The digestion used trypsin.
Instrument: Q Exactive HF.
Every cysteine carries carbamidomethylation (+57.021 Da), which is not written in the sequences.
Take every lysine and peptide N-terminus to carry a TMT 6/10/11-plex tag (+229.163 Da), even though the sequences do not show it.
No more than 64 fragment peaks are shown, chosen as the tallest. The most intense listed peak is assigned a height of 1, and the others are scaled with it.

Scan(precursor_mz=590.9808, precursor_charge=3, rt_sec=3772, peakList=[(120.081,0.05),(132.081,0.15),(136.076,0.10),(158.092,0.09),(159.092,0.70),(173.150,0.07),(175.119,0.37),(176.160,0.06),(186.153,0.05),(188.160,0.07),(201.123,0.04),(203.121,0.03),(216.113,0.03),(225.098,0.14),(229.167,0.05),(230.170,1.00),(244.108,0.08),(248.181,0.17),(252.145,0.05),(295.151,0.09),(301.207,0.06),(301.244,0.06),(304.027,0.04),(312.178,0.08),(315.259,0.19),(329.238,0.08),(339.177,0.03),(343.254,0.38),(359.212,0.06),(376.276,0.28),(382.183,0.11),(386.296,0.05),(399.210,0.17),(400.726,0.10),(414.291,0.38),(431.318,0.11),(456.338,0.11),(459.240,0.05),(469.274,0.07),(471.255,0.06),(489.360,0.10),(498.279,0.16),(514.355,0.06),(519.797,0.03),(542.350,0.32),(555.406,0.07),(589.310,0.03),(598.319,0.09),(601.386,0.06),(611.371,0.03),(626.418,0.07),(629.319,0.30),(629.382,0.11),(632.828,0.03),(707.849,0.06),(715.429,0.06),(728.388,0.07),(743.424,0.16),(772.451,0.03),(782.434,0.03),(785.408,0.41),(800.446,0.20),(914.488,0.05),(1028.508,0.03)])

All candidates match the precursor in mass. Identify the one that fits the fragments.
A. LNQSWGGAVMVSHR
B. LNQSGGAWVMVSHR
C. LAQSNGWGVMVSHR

It's C: LAQSNGWGVMVSHR.

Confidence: firm
Identified fragments:
158.09	y1-NH3
159.09	W immonium
175.12	y1
216.11	internal GW-CO
225.10	internal SH
230.17	intact tag
244.11	internal GW
295.15	y2-NH3
312.18	y2
315.26	a1
343.25	b1
382.18	y3-NH3
386.30	a2
399.21	y3
414.29	b2
498.28	y4
514.36	a3
542.35	b3
601.39	a4
611.37	b4-H2O
629.32	y5
629.38	b4
715.43	a5
728.39	y6
743.42	b5
772.45	a6
782.43	b6-H2O
785.41	y7
800.45	b6
1028.51	y9